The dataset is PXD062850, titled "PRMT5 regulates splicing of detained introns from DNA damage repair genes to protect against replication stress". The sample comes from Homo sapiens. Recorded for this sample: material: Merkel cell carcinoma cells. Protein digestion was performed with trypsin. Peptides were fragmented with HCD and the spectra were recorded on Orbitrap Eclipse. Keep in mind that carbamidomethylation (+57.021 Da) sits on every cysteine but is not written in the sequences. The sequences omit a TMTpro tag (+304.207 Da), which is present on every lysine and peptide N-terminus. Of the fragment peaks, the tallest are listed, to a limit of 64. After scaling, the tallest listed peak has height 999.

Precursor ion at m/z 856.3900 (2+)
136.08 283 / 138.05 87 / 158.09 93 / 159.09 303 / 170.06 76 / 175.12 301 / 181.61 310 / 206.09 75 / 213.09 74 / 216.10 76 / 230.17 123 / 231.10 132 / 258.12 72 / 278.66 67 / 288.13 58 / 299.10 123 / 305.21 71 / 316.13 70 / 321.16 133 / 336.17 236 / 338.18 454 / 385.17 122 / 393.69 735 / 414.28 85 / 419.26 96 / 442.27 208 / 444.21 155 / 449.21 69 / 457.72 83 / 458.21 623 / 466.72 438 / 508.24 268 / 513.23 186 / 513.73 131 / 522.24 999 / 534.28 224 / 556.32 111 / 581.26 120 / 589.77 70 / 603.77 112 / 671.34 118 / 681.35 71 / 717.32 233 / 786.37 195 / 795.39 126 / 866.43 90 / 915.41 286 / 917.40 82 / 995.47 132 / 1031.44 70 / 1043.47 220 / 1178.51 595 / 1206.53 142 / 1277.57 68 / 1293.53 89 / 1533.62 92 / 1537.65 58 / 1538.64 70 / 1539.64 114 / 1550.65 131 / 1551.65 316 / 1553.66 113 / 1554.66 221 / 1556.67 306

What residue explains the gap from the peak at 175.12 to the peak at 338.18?
That is a gap of 163.06, so it matches tyrosine (Y) (residue mass 163.06).

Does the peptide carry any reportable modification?
Nope.

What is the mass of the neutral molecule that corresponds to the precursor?
1710.765 Da, the result of (m/z minus 1.00728) times 2.

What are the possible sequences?
- NDFNAEYSEYR - 90%

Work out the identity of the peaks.
Y immonium = 136.08, y1-NH3 = 158.09, y1 = 175.12, intact tag = 305.21, y2-NH3 = 321.16, y2 = 338.18, b1 = 419.26, b2 = 534.28, b3 = 681.35, y5 = 717.32, b4 = 795.39, b5 = 866.43, y7 = 917.40, b6 = 995.47, y8 = 1031.44, y9 = 1178.51, y10 = 1293.53